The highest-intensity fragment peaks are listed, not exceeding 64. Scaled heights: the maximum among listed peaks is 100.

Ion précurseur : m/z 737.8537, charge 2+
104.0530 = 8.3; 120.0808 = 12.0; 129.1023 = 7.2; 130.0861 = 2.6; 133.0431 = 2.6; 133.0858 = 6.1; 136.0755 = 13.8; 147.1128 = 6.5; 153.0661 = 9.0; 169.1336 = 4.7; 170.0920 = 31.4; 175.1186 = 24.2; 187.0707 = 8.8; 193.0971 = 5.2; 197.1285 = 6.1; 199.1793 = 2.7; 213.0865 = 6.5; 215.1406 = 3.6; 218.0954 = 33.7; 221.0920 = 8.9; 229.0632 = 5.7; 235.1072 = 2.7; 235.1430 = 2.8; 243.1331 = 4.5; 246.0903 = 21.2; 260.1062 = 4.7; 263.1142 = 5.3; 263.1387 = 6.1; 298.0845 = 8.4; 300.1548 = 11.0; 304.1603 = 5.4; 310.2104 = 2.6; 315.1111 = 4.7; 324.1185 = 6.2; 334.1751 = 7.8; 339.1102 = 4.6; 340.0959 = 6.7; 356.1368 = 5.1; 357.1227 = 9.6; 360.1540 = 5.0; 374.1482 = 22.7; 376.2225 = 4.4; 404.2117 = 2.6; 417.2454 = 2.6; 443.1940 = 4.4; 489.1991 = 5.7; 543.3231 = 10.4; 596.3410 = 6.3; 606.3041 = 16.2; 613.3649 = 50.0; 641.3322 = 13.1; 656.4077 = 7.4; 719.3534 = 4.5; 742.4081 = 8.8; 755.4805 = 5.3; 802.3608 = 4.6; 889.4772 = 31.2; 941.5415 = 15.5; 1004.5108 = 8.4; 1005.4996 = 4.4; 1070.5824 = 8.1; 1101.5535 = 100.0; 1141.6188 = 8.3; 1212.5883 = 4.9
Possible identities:
#1 NMQPDFEPVIER (99%)
Modifications: none | Molecular formula: C64H99N17O21S | Intensity explained: 62% | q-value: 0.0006
Annotated peaks:
175.12  y1+
304.16  y2+
417.25  y3+
613.36  y5+
742.41  y6+
889.48  y7+
1004.51  y8+
1101.55  y9+
246.09  b2+
374.15  b3+
596.34  y5-NH3+
1212.59  y10-NH3+
606.30  y10-H2O++
229.06  b2-NH3+
356.14  b3-H2O+
357.12  b3-NH3+
218.10  a2+
169.13  internal PV-CO
197.13  internal PV
213.09  internal PD
215.14  internal IE-CO
243.13  internal IE
260.11  internal MQ
310.21  internal PVI
360.15  internal PDF
489.20  internal PDFE
104.05  imm. M
120.08  imm. F
1005.50  y8+ iso1

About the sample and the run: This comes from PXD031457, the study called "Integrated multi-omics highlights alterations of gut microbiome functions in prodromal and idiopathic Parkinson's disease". The sample: organism: human gut metagenome; material: feces. The protease here was trypsin. The spectra were recorded on Q Exactive HF.